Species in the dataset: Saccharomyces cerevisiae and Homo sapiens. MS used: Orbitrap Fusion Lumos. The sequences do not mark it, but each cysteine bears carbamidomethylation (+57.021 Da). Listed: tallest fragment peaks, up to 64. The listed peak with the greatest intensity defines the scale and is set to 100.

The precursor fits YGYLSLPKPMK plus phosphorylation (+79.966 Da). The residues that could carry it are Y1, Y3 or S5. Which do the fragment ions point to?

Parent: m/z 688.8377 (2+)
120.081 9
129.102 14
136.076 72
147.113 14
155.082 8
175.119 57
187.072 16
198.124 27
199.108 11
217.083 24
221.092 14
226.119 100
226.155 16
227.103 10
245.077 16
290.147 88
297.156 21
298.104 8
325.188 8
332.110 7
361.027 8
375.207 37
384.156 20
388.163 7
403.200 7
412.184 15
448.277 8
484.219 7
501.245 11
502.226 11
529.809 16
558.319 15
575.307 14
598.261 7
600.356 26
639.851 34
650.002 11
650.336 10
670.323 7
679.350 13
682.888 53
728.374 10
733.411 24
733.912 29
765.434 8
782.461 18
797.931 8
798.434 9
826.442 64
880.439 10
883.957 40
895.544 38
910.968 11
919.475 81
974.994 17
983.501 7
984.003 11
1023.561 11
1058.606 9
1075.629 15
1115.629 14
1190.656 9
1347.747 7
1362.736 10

The evidence from b3 at 384.156 and y7 at 880.439 fits S5 and not Y3. Localization to S5 is in line with b2 at 221.092, b3 at 384.156 and y7 at 880.439; localization to Y1 is not. The peptide is YGYLS[+79.9663]LPKPMK; the site is S5.

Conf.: confident, 99%
Peak assignments: y1 = 147.113, y3 = 375.207, y5 = 600.356, y7 = 880.439, b2 = 221.092, b3 = 384.156, y1-H2O = 129.102, y7-H3PO4 = 782.461, y8-H3PO4 = 895.544, y8-H3PO4²⁺ = 448.277, y9-H3PO4 = 1058.606, y9-H3PO4²⁺ = 529.809, y10-H3PO4 = 1115.629, y10-H3PO4²⁺ = 558.319, b6-H3PO4 = 679.350, p-H3PO4²⁺ = 639.851, imm Y = 136.076